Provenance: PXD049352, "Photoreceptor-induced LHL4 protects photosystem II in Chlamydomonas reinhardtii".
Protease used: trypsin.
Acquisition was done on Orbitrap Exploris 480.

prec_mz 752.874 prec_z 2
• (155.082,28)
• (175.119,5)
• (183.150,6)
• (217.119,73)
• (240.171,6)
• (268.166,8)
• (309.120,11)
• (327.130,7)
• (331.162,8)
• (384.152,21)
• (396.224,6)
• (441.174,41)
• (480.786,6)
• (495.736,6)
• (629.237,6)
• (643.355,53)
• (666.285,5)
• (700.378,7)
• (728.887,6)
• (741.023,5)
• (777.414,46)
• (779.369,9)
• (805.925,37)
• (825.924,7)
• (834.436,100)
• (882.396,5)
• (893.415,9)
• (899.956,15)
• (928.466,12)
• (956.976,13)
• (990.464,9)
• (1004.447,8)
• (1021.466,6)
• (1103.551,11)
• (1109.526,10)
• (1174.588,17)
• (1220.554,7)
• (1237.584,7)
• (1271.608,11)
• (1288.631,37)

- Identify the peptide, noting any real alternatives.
  GPIQNLDDHLANPT
Reliability: 99%

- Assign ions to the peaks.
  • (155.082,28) b(2)
• (175.119,5) unknown
• (183.150,6) unknown
• (217.119,73) y(2)
• (240.171,6) a(3)
• (268.166,8) b(3)
• (309.120,11) unknown
• (327.130,7) unknown
• (331.162,8) y(3)
• (384.152,21) unknown
• (396.224,6) b(4)
• (441.174,41) unknown
• (480.786,6) unknown
• (495.736,6) b(9)²⁺
• (629.237,6) unknown
• (643.355,53) unknown
• (666.285,5) unknown
• (700.378,7) unknown
• (728.887,6) unknown
• (741.023,5) unknown
• (777.414,46) unknown
• (779.369,9) unknown
• (805.925,37) unknown
• (825.924,7) unknown
• (834.436,100) unknown
• (882.396,5) y(8)
• (893.415,9) unknown
• (899.956,15) unknown
• (928.466,12) unknown
• (956.976,13) unknown
• (990.464,9) b(9)
• (1004.447,8) unknown
• (1021.466,6) unknown
• (1103.551,11) b(10)
• (1109.526,10) y(10)
• (1174.588,17) b(11)
• (1220.554,7) y(11)-NH3
• (1237.584,7) y(11)
• (1271.608,11) b(12)-NH3
• (1288.631,37) b(12)